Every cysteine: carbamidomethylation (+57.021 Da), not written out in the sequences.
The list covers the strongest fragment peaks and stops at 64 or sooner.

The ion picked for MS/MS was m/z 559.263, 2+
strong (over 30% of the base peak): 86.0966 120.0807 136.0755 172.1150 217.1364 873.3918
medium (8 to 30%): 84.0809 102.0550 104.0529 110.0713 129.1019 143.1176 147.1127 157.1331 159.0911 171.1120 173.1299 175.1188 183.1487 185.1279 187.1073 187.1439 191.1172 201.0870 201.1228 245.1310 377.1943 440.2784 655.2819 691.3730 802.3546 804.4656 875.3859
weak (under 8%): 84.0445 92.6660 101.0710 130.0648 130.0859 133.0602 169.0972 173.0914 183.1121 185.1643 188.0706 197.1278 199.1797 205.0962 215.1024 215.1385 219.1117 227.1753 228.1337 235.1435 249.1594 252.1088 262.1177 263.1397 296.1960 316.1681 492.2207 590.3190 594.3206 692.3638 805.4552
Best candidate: MIAFYDMAR (confidence 99%)
Chemical formula: C50H76N12O13S2; Backbone bonds with an ion: 6 of 8; Termini: one end was not made by the enzyme; Stretches of unproven order: M1-I2, M7-A8
Identified fragments: 175.12 y1, 377.19 y3, 492.22 y4, 655.28 y5, 802.35 y6, 873.39 y7, 245.13 b2, 316.17 b3, 217.14 a2, 157.13 internal-IA-CO, 185.13 internal-IA, 191.12 internal-AF-CO, 219.11 internal-AF, 86.10 L/I immonium, 104.05 M immonium, 120.08 F immonium, 136.08 Y immonium

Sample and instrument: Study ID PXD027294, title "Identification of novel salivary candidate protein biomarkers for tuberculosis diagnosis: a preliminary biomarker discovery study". The analysed material came from Homo sapiens. The sample: material: saliva. Enzymatic digestion was performed using trypsin. Recorded with HCD fragmentation (instrument: Q Exactive).